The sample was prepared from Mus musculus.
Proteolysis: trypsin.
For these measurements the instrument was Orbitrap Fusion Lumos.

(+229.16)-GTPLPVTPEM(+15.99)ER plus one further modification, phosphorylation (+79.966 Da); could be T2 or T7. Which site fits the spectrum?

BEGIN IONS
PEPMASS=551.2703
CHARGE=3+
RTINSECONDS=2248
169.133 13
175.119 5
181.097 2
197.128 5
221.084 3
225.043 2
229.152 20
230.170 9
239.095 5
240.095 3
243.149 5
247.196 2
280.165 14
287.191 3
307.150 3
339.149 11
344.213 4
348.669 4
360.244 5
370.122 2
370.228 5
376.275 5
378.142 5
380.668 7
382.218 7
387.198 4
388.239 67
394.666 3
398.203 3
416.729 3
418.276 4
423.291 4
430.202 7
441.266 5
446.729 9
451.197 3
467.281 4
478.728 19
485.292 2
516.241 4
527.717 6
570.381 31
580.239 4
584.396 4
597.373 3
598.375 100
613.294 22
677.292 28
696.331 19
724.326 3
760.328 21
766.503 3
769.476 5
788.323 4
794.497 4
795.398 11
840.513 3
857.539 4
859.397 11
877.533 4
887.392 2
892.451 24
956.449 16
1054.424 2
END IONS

Supporting ion data: b2 at 388.239, y8++ at 527.717 and b4 at 598.375. Fit: T7, not T2. The modification resides on T7; written in full, (+229.16)-GTPLPVT(+79.97)PEM(+15.99)ER.

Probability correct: 99%
Interpreted peaks: 175.119 is y1, 451.197 is y3, 580.239 is y4, 677.292 is y5, 339.149 is y5++, 1054.424 is y8, 527.717 is y8++, 287.191 is b1, 388.239 is b2, 485.292 is b3, 598.375 is b4, 794.497 is b6, 387.198 is y3-CH4SO, 516.241 is y4-CH4SO, 613.294 is y5-CH4SO, 307.150 is y5-CH4SO++, 760.328 is y6-H3PO4, 380.668 is y6-H3PO4++, 859.397 is y7-H3PO4, 430.202 is y7-H3PO4++, 956.449 is y8-H3PO4, 478.728 is y8-H3PO4++, 370.228 is b2-H2O, 467.281 is b3-H2O, 877.533 is b7-H3PO4, 360.244 is a2, 570.381 is a4, 766.503 is a6, 169.133 is int(PV-CO), 197.128 is int(PV), 378.142 is int(PVT(+79.97)), 230.170 is intact tag